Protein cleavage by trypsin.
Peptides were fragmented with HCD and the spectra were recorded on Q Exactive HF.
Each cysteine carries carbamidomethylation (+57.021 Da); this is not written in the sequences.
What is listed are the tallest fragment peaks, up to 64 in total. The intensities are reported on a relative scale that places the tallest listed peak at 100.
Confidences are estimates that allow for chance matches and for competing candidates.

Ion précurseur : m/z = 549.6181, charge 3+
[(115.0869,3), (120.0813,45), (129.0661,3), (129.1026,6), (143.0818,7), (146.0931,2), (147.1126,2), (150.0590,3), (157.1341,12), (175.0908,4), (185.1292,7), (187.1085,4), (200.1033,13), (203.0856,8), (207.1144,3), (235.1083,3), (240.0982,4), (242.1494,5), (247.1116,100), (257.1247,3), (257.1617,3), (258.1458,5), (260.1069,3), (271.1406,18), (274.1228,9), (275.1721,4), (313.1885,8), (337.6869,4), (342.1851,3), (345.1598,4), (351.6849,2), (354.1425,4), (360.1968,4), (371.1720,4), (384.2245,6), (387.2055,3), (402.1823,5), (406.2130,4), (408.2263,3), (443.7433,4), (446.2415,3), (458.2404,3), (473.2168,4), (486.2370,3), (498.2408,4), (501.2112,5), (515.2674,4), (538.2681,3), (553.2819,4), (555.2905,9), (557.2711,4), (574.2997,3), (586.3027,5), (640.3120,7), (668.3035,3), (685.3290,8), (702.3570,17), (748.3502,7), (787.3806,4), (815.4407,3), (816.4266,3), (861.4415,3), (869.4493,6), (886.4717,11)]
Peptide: ALQQNFLAMAAQLPM (0.99)
Modifications: none; Calculated monoisotopic mass: 1645.8320 Da; Explained intensity: 69%; Bond coverage: 8 of 14; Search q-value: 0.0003; Order taken from the database: A1-L2, Q4-N5, A8-Q12
Ion assignments: 115.0869: int. AA-28; 120.0813: Imm-F; 143.0818: int. AA; 150.0590: y1; 157.1341: a2; 175.0908: int. AM-28; 185.1292: b2; 200.1033: int. AQ; 203.0856: int. AM; 242.1494: int. LQ; 247.1116: y2; 257.1247: int. QQ; 271.1406: int. AAQ; 274.1228: int. AMA; 313.1885: b3; 342.1851: y3-18; 345.1598: int. AMAA; 360.1968: y3; 384.2245: int. AAQL; 387.2055: int. LAMA; 402.1823: int. MAAQ; 446.2415: int. NFLA; 538.2681: b5-17; 555.2905: b5; 685.3290: b6-17; 702.3570: b6; 815.4407: b7; 869.4493: b8-17